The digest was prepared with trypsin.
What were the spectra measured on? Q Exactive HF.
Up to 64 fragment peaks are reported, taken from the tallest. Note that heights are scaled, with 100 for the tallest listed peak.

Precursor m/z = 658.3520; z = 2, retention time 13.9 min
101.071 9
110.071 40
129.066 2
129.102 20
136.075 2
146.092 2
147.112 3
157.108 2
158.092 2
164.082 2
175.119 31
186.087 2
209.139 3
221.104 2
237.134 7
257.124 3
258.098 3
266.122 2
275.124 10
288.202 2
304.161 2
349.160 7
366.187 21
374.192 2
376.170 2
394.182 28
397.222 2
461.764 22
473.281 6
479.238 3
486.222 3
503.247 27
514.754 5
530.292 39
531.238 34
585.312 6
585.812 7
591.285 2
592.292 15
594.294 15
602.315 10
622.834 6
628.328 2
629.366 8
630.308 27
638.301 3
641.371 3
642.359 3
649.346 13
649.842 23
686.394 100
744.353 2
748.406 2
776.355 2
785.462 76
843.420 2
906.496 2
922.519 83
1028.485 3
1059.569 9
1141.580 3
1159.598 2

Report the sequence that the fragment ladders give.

Precursor (2+) at m/z 658.3520: neutral mass 1314.689 Da.

y ions: C-terminus first, starting mass water plus a proton (19.018):
y1 175.119: +156.101 = R
y2 288.202: +113.083 = L/I
y4 473.281: +185.079 = a gap that could be A + N, or G + Q
y(n) 629.366: +156.085 = a gap that could be R, or G + V
y(n) 686.394: +57.028 = G
y(n) 785.462: +99.068 = V
y(n) 922.519: +137.057 = H
y(n) 1059.569: +137.050 = H
Difference between MH+ and the last y ion: 256.13 = perhaps Q + Q

b series, reading in from the N-terminus, initial value a proton (1.007):
b(n) 129.066: +128.059 = a gap that could be Q, or A + G
b(n) 257.124: +128.058 = Q
b(n) 394.182: +137.058 = H
b(n) 531.238: +137.056 = H
b(n) 630.308: +99.070 = V
b(n) 744.353: +114.045 = perhaps N, or G + G
b(n) 843.420: +99.067 = V
b(n) 1141.580: +298.160 = a stretch that the mass alone does not identify
Interval from the last b ion to the full peptide (MH+ less H2O): 156.11 = R

b 744.353 plus y 629.366 differs from the neutral mass plus two protons by 57.01 = G

That gives (128.059 Da)QHHVGGV(185.079 Da)LR; these steps do not settle the rest. Leu and Ile weigh the same, so both are written L.

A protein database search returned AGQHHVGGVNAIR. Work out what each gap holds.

AG accounts for the 128.059 gap (calc. 128.059).
NA accounts for the 185.079 gap (calc. 185.080).
The peptide's calculated mass is 1314.691 Da.

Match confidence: 99%
Assignments: y(1) 175.119, y(2) 288.202, y(4) 473.281, y(6) 629.366, y(7) 686.394, y(8) 785.462, y(9) 922.519, y(9)++ 461.764, y(10) 1059.569, y(10)++ 530.292, y(12)++ 622.834, b(2) 129.066, b(3) 257.124, b(4) 394.182, b(5) 531.238, b(6) 630.308, b(8) 744.353, b(9) 843.420, b(10)++ 479.238, b(11)++ 514.754, b(12) 1141.580, y(1)-H2O 157.108, y(1)-NH3 158.092, y(11)-NH3++ 585.812, b(4)-H2O 376.170, a(2) 101.071, a(4) 366.187, a(5) 503.247, a(6) 602.315, p-H2O++ 649.346, p-NH3++ 649.842, int GQ 186.087, int HV-CO 209.139, int HV 237.134, int QH 266.122, int HH 275.124, int HHV 374.192, H immonium 110.071